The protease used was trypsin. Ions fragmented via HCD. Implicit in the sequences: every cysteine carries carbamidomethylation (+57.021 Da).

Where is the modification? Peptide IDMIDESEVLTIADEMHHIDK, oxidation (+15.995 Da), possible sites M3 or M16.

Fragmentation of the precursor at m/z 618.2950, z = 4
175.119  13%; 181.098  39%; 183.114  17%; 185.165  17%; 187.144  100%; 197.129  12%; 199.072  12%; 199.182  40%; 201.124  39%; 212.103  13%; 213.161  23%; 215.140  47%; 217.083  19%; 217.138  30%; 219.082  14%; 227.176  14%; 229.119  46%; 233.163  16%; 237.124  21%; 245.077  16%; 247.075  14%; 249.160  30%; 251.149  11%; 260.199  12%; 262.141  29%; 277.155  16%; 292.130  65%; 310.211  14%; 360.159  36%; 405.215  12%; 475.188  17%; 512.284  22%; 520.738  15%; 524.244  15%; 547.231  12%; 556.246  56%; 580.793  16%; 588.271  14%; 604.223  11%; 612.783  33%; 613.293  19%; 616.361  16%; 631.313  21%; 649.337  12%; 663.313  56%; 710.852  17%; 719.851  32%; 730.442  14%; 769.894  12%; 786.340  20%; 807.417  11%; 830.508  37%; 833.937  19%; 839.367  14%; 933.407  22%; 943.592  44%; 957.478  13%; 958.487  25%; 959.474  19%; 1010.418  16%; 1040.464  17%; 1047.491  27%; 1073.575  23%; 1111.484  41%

The site is M16, and the peptide is written IDMIDESEVLTIADEM[+15.9949]HHIDK. A modification at M16 accounts for y9(2+) at 556.246, y11(2+) at 663.313 and y9 at 1111.484, whereas one at M3 does not.

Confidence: 99%
Peak labels: 201.124: a2, 229.119: b2, 262.141: y2, 360.159: b3, 475.188: int DMID, 512.284: y4, 524.244: y9-CH4SO(2+), 556.246: y9(2+), 580.793: y10-CH4SO(2+), 588.271: b5, 612.783: y10(2+), 631.313: y11-CH4SO(2+), 649.337: y5, 663.313: y11(2+), 710.852: y12-H2O(2+), 719.851: y12(2+), 786.340: b7-H2O, 1047.491: y18-NH3(2+), 1111.484: y9